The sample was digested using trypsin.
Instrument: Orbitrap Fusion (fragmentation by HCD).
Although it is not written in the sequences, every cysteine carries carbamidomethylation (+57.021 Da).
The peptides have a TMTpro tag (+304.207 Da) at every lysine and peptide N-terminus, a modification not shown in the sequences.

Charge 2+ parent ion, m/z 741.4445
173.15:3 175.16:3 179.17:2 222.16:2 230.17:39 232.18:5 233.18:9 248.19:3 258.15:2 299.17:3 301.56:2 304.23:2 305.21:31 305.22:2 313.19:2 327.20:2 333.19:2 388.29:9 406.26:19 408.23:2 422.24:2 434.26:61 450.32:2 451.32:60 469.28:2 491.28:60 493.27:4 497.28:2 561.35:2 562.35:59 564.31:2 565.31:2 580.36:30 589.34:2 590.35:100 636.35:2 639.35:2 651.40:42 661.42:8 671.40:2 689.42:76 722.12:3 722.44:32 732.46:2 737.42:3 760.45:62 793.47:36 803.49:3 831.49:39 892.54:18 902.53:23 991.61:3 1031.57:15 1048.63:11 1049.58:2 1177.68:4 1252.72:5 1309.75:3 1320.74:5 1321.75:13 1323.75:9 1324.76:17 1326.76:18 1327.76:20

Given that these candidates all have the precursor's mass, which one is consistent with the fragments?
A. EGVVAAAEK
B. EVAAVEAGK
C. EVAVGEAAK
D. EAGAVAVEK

Which one? A, EGVVAAAEK. b and y ions that find a matching peak: 16 for A, 4 for B, 6 for C and 6 for D.

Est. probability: 99%
Peak assignments: y(1) +K at 451.32, y(2) +E at 580.36, y(3) +A at 651.40, y(4) +A at 722.44, y(5) +A at 793.47, y(6) +V at 892.54, y(7) +V at 991.61, y(8) +G at 1048.63, b(1) +E at 434.26, b(2) +G at 491.28, b(3) +V at 590.35, b(4) +V at 689.42, b(5) +A at 760.45, b(6) +A at 831.49, b(7) +A at 902.53, b(8) +E at 1031.57, b(4)-H2O at 671.40, a(1) at 406.26, a(3) at 562.35, a(4) at 661.42, a(5) at 732.46, a(6) at 803.49, int. VAAA at 313.19, int. GVVA at 327.20, tag ion at 305.21